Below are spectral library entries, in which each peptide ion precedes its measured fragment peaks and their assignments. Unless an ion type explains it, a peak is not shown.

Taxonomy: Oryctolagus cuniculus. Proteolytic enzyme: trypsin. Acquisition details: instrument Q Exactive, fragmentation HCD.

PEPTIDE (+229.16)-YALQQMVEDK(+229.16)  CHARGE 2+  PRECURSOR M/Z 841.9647
BEGIN PEAKS
230.170(100) "cleaved tag"
393.233(39) "b1"
464.271(33) "b2"
376.275(32) "y1"
577.353(26) "b3"
620.343(22) "y3"
365.239(20) "a1"
705.411(18) "b4"
719.412(17) "y4"
491.302(15) "y2"
964.509(15) "b6"
833.462(9) "b5"
END PEAKS
Est. probability: 99%

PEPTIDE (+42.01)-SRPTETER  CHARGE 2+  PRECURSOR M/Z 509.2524
BEGIN PEAKS
732.351(100) "y6"
175.119(99) "y1"
112.087(71) "R-NH3 immonium"
286.151(50) "b2"
102.055(42) "a1"
405.209(32) "y3"
635.299(30) "y5"
366.679(28) "y6++"
714.341(23) "b6"
534.251(23) "y4"
258.156(22) "a2"
436.216(19) "y7-NH3++"
158.092(19) "y1-NH3"
199.108(17) "internal PT"
613.292(16) "b5"
585.299(14) "a5"
END PEAKS
Est. probability: 99%